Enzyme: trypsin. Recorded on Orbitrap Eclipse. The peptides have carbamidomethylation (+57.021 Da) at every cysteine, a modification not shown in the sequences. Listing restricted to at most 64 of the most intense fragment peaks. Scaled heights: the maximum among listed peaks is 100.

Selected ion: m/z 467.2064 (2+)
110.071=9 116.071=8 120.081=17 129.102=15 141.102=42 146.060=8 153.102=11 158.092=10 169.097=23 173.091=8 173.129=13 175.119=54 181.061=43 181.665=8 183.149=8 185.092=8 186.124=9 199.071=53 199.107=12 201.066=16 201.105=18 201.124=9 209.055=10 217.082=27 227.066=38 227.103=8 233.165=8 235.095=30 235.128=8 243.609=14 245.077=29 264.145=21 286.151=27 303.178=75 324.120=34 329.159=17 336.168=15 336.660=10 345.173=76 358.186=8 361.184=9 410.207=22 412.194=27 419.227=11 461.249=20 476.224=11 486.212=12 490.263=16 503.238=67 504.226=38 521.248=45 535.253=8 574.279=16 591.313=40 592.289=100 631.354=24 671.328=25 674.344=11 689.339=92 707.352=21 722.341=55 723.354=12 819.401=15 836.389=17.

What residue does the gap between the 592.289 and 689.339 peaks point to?
Subtraction gives 97.050, which matches the residue mass of proline (P) (97.053).

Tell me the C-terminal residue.
Arginine (R)

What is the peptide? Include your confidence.
1) EDPAW[Dioxidation]QR | 90%

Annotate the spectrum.
| m/z | ion |
|---|---|
| 141.102 | int PA-CO |
| 158.092 | y1-NH3 |
| 169.097 | int PA |
| 175.119 | y1 |
| 217.082 | a2 |
| 227.066 | b2-H2O |
| 245.077 | b2 |
| 286.151 | y2-NH3 |
| 303.178 | y2 |
| 324.120 | b3-H2O |
| 336.660 | y5-NH3++ |
| 345.173 | y5++ |
| 503.238 | y3-H2O |
| 504.226 | y3-NH3 |
| 521.248 | y3 |
| 592.289 | y4 |
| 689.339 | y5 |

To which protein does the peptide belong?
Diacylglycerol acyltransferase/mycolyltransferase Ag85A (fbpA, P9WQP3), residues 227 to 233.

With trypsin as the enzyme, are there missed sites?
None present.

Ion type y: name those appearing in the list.
y1, y2, y3, y4 and y5.

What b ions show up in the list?
b2.